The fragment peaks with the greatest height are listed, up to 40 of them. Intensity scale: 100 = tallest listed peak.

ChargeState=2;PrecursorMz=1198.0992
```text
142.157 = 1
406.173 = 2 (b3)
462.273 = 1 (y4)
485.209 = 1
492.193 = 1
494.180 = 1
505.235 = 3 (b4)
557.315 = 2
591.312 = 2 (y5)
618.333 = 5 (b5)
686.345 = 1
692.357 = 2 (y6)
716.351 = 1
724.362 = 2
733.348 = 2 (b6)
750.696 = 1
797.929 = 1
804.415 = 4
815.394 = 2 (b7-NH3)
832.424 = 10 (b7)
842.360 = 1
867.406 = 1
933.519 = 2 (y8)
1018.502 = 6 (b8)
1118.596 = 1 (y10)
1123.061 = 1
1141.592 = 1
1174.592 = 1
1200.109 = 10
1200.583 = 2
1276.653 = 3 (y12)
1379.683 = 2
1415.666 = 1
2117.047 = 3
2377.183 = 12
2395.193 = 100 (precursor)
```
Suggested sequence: YNQVIDVWTSANAQLTELAMK (prob. 0.99)
Modifications: none | Explained intensity: 73% | Cleavages seen: 12 of 20 | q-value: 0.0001 | Measured neutral mass: 2394.184 Da | Order not shown by the fragments: Y1-Q3, S10-A11, N12-A13, Q14-L15, L18-K21

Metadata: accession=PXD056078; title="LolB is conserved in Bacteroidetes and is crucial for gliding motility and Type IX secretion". This sample is of Flavobacterium johnsoniae origin. Digestion was done with trypsin. Data were collected on timsTOF Pro.